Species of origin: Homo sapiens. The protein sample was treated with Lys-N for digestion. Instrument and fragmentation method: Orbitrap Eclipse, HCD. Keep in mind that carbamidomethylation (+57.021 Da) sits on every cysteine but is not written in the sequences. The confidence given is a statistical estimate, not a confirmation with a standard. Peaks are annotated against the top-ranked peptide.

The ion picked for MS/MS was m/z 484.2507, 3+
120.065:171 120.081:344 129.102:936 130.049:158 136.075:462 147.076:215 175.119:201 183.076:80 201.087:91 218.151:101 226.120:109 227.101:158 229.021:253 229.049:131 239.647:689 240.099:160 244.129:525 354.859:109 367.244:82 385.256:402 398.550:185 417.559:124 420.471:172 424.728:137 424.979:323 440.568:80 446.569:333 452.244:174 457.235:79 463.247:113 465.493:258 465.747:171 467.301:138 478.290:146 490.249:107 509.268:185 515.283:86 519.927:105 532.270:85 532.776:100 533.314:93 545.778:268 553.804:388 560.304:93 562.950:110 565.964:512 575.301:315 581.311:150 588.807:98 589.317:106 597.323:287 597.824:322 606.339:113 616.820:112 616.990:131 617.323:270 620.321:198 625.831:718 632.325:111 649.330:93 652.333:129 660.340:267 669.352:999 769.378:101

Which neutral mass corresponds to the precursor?
1449.730 Da; that is (m/z − 1.00728) times 3.

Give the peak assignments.
175.12	y1+ +R
478.29	y3+ +FR
239.65	y3++
553.80	y9++
597.32	y10++ +S
398.55	y10+++
625.83	y11++ +G
417.56	y11+++
669.35	y12++ +S
446.57	y12+++
201.09	b2+ +(+42.01)-AS
575.30	y4-H2O+
588.81	y10-NH3++
616.82	y11-H2O++
617.32	y11-NH3++
660.34	y12-H2O++
183.08	b2-H2O+
240.10	b3-H2O+
120.08	imm. F
597.82	y10++ M+1

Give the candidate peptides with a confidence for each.
(+42.01)-ASGSGTKNLDFRR - almost certain, 99%